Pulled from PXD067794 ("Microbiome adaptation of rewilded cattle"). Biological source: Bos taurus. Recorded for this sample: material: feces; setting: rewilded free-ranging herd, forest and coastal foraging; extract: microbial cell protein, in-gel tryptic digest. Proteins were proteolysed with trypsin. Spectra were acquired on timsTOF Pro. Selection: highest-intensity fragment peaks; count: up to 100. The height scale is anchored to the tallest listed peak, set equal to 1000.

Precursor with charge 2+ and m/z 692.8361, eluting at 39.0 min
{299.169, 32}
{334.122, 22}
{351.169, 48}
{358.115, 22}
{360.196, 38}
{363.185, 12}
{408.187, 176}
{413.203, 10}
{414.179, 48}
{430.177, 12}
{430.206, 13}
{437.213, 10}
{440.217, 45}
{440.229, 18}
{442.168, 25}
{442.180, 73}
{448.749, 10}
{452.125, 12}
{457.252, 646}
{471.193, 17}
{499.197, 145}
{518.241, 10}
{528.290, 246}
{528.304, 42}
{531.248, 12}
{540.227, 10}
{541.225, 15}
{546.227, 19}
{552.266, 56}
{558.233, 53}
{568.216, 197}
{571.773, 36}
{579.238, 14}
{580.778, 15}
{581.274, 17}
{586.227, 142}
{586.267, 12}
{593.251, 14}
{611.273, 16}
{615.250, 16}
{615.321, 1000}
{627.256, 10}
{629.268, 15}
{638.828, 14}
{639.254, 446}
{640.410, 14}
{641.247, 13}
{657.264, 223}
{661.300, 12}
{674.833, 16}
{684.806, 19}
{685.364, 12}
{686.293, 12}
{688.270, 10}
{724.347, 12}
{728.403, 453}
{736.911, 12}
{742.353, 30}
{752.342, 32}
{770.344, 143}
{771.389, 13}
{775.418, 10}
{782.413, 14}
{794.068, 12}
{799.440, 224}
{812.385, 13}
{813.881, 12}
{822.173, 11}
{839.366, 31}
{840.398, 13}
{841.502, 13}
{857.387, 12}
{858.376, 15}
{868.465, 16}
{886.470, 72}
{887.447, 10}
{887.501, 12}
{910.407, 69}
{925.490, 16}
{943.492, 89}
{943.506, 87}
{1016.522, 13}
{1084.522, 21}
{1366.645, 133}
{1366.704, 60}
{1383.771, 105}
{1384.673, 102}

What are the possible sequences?
[-17.0265]-QLGC[+57.0215]GSAISAPGGAR
Conf.: 99%
Also possible: none

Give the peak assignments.
360.196  y4
414.179  a4
440.229  y5-NH3
442.180  b4
457.252  y5
499.197  b5
528.290  y6
552.266  y12++
558.233  a6
568.216  b6-H2O
571.773  y13-H2O++
580.778  y13++
581.274  y13++ isotope
586.227  b6
615.321  y7
629.268  a7
639.254  b7-H2O
657.264  b7
728.403  y8
742.353  a8
752.342  b8-H2O
770.344  b8
782.413  y9-NH3
799.440  y9
839.366  b9-H2O
857.387  b9
868.465  y10-H2O
886.470  y10
910.407  b10-H2O
925.490  y11-H2O
943.492  y11

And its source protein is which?
Scavenger receptor cysteine-rich domain-containing protein DMBT1 (DMBT1, A0A3Q1MI76), residues 124 to 138.

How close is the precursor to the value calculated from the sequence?
The error is +0.8 ppm, given a calculated m/z of 692.8355.

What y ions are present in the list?
y4, y5, y6, y7, y8, y9, y10, y11, y12 and y13.

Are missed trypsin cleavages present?
None present.